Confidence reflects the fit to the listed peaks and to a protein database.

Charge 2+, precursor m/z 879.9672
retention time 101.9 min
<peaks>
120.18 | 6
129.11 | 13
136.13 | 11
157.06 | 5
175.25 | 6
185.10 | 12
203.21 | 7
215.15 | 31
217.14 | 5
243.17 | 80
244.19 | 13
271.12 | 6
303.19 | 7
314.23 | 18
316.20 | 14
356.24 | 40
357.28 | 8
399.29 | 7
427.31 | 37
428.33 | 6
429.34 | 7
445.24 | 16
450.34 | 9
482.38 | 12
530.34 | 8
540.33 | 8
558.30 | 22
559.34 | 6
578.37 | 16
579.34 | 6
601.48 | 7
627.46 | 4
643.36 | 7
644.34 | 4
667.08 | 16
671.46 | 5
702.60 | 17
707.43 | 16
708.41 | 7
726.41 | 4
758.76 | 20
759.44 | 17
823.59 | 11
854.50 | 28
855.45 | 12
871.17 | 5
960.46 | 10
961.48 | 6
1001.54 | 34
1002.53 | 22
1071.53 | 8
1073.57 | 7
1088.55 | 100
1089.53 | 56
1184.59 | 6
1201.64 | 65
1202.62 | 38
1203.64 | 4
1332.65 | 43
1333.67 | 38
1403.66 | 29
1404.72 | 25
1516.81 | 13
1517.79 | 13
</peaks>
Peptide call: LELAMLSFFEQFRK (prob. 99%)
Molecular formula: C83H127N19O21S
Calculated mass: 1757.9175 Da
Matched intensity: 82%
Backbone bonds with an ion: 12 of 13
From protein: Exportin-7 (XPO7, Q9UIA9)
Protein positions: 546-559
Residues the ladder does not order: R13-K14
Explained peaks:
Imm-F: 120.18
y1-H2O: 129.11
a2: 215.15
b2: 243.17
y2: 303.19
b3: 356.24
b3 isotope: 357.28
a4: 399.29
b4: 427.31
b4 isotope: 428.33
y3: 450.34
a5: 530.34
b5-H2O: 540.33
b5: 558.30
b5 isotope: 559.34
y4: 578.37
y4 isotope: 579.34
y9++: 601.48
a6: 643.36
y10++: 667.08
b6: 671.46
y11++: 702.60
y5: 707.43
y5 isotope: 708.41
y13++: 823.59
y6: 854.50
y6 isotope: 855.45
p-H2O++: 871.17
y7: 1001.54
y7 isotope: 1002.53
y8-NH3: 1071.53
y8: 1088.55
y8 isotope: 1089.53
y9-NH3: 1184.59
y9: 1201.64
y9 isotope: 1202.62
y10: 1332.65
y10 isotope: 1333.67
y11: 1403.66
y11 isotope: 1404.72
y12: 1516.81
y12 isotope: 1517.79

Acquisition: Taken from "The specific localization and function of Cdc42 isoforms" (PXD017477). Organism: Homo sapiens. Experimental condition: strain: HEK; material: cell lysate; extract: GFP-Trap immunoprecipitation, on-bead trypsin/LysC digest; time: 2 days after transfection. Proteins were proteolysed with trypsin. Which instrument and fragmentation? Orbitrap Fusion and HCD. MS2 resolution: low (0.5 m/z tolerance).